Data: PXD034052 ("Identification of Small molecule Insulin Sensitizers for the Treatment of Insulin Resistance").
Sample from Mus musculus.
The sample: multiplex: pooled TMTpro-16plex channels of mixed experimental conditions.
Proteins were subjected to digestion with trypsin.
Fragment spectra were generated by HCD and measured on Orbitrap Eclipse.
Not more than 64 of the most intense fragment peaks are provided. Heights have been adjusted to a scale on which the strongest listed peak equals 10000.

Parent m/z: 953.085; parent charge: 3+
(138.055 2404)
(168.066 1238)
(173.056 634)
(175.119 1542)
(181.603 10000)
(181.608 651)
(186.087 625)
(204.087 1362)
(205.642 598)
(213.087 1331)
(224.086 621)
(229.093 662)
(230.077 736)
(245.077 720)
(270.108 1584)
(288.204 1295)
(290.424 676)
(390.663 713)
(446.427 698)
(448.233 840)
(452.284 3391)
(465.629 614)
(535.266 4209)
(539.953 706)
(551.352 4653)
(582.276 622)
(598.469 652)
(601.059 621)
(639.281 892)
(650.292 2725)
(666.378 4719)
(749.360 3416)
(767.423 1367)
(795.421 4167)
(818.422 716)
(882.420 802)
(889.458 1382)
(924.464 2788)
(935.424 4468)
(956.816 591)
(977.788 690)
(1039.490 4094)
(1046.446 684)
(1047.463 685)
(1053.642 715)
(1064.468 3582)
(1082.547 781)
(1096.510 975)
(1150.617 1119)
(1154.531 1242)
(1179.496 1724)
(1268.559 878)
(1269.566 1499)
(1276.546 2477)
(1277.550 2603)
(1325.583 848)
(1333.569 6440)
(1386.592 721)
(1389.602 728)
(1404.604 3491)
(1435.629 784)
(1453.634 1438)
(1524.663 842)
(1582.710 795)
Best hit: [+304.2071]-FVDEEDGGDGQAGPDEGEVDSC[+57.0215]LR
Match confidence: near certain, 99%
Modifications: a TMTpro tag on the N-terminus and carbamidomethylation on C22
Chemical formula: C110[13C]7H178N30[15N]2O49S
Monoisotopic mass: 2856.2317 Da
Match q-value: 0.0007
Taxon: Mus musculus
Identified fragments: {"int DG": 173.056, "y1": 175.119, "int GQ": 186.087, "int PD": 213.087, "int DGG": 230.077, "int DE": 245.077, "int GPD": 270.108, "y2": 288.204, "y3": 448.233, "b1": 452.284, "y4": 535.266, "b2": 551.352, "y5": 650.292, "b3": 666.378, "y6": 749.360, "a4": 767.423, "b4": 795.421, "b5": 924.464, "y8": 935.424, "b6": 1039.490, "y9": 1064.468, "b7": 1096.510, "y10": 1179.496, "b9": 1268.559, "y11": 1276.546, "y11 isotope": 1277.550, "b10": 1325.583, "y12": 1333.569, "y13-H2O": 1386.592, "y13": 1404.604, "b11-H2O": 1435.629, "b11": 1453.634}